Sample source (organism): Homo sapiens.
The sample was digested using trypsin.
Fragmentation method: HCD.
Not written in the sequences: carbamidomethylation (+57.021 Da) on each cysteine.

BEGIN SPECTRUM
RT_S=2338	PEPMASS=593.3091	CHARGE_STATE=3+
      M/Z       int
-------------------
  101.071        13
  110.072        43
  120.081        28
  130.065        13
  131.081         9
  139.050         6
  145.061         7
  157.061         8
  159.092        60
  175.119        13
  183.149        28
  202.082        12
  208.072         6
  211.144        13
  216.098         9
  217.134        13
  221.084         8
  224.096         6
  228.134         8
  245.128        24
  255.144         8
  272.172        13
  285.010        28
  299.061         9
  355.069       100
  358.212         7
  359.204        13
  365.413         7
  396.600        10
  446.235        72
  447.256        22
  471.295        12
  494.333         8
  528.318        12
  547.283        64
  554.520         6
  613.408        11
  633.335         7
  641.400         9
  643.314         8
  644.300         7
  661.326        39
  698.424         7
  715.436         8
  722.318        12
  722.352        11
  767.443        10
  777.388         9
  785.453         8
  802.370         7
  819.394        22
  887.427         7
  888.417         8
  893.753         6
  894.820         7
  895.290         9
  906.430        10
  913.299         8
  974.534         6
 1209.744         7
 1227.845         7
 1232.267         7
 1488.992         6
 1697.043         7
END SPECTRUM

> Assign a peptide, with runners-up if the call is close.
FPILGLGSSSGTNTSSPR (0.99)

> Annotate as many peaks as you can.
175.119 = y1, 272.172 = y2, 359.204 = y3, 446.235 = y4, 547.283 = y5, 661.326 = y6, 819.394 = y8, 906.430 = y9, 245.128 = b2, 358.212 = b3, 471.295 = b4, 528.318 = b5, 641.400 = b6, 698.424 = b7, 785.453 = b8, 255.144 = y2-NH3, 643.314 = y6-H2O, 644.300 = y6-NH3, 802.370 = y8-NH3, 888.417 = y9-H2O, 767.443 = b8-H2O, 217.134 = a2, 613.408 = a6, 145.061 = internal GS, 183.149 = internal PI-CO, 211.144 = internal PI, 216.098 = internal TN, 228.134 = internal GLG, 494.333 = internal PILGL, 120.081 = immonium F